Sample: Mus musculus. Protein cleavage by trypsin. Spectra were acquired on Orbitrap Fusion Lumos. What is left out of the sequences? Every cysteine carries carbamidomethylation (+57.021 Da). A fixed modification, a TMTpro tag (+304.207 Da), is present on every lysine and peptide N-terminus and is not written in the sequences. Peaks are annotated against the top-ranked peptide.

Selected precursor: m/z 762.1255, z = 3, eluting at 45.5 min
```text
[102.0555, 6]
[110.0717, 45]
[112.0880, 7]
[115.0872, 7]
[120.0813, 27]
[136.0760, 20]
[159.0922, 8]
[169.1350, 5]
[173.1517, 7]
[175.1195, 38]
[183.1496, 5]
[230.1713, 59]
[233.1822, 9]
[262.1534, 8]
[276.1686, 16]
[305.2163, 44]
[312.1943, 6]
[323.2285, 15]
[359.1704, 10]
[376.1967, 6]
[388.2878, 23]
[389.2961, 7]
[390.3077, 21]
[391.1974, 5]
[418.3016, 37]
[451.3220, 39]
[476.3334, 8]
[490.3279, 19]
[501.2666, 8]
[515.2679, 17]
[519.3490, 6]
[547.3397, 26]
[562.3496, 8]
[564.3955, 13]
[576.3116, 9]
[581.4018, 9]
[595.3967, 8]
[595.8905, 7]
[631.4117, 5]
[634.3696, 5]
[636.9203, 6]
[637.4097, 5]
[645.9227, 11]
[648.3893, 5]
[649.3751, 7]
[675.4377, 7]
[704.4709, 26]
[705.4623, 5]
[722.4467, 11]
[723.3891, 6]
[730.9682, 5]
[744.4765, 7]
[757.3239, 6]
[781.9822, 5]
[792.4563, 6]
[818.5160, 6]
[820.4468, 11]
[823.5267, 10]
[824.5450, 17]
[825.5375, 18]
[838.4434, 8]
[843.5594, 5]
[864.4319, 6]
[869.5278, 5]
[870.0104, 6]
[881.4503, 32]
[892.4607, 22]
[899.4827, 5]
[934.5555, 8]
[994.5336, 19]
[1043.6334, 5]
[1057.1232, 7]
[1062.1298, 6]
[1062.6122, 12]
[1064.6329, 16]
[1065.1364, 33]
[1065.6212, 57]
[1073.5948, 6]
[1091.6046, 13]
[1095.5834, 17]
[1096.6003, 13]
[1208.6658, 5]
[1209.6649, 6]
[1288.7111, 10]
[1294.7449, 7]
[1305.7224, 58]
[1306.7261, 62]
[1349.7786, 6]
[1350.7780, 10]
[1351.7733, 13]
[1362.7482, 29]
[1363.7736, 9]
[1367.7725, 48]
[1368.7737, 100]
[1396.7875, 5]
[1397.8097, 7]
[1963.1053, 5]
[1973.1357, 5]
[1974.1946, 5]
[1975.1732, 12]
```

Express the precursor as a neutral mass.
The expression (m/z − 1.00728) × 3 evaluates to 2283.355 Da.

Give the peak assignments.
175.12 y1, 262.15 y2, 376.20 y3, 576.31 y5, 723.39 y6, 881.45 y8, 994.53 y9, 1095.58 y10, 1208.67 y11, 1305.72 y12, 869.53 y13++, 418.30 b1, 547.34 b2, 490.33 b3++, 595.40 b5++, 645.92 b6++, 730.97 b8++, 359.17 y3-NH3, 864.43 y8-NH3, 1288.71 y12-NH3, 636.92 b6-H2O++, 637.41 b6-NH3++, 390.31 a1, 519.35 a2, 312.19 int PLT, 102.06 immonium E, 112.09 immonium R-NH3, 120.08 immonium F, 305.22 tag ion, 1209.66 y11 M+1, 1306.73 y12 M+1

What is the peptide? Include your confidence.
* LEKPLTIGTFSLNSR (prob. 0.99)